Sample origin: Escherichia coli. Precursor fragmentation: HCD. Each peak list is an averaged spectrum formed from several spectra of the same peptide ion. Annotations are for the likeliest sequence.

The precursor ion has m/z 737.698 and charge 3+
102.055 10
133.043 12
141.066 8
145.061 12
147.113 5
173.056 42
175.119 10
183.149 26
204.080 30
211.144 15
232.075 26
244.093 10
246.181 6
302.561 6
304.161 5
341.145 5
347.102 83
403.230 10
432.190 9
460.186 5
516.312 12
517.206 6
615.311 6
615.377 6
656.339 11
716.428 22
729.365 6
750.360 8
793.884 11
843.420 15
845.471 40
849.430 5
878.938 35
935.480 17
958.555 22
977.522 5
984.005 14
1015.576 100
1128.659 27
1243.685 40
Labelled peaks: 147.113 y1 +K | 246.181 y2 +V | 750.360 y6 | 849.430 y7 +V | 977.522 y8 +K | 615.311 y10++ +HD | 729.365 y12++ +LD | 793.884 y13++ +E | 843.420 y14++ +V | 878.938 y15++ +A | 935.480 y16++ +L | 984.005 y17++ +P | 656.339 y17+++ | 102.055 Imm-E
Proposed peptide: E(co2)APLAVELDHDKVMNMQVK (confident)
Mods: carboxylation on E1; Theoretical neutral mass: 2210.0711 Da; Explained intensity: 20%